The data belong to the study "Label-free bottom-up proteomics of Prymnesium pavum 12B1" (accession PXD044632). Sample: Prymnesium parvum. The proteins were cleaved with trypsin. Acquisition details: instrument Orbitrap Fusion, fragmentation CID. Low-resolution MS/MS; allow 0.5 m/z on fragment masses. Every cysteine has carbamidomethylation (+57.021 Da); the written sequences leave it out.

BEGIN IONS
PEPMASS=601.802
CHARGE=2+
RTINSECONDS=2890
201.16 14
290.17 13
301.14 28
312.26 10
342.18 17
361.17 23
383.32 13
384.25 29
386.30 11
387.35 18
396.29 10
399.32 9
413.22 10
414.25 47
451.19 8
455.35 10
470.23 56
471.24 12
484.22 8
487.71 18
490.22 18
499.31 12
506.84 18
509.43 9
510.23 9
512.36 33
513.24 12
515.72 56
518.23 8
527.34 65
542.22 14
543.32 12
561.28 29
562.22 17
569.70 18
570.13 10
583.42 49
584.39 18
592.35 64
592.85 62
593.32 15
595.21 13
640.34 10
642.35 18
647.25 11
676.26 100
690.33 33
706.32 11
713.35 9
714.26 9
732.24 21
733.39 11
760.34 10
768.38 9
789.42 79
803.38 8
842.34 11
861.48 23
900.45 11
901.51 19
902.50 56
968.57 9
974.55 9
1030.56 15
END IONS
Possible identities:
- TAQLIDAEADR - 99%
Modifications: none; Chemical formula: C49H83N15O20; Calculated monoisotopic mass: 1201.5939 Da; Bonds covered: 8 of 10; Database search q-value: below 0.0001; Protein match: AAA+ ATPase domain-containing protein (AB1Y20_020732, A0AB34JW07); Position in protein: 663-673; Protein's organism: Prymnesium parvum; Residues the ladder does not order: T1-A2, D10-R11
Identified fragments:
y2 +DR	290.17
y3 +A	361.17
y4 +E	490.22
y5 +A	561.28
y6 +D	676.26
y7 +I	789.42
y8 +L	902.50
y9 +Q	1030.56
y9^2	515.72
b3 +TAQ	301.14
b4 +L	414.25
b5 +I	527.34
b6 +D	642.35
b7 +A	713.35
b8 +E	842.34
b4-H2O	396.29
a4 or y7-H2O^2	386.30
precursor-H2O^2	592.35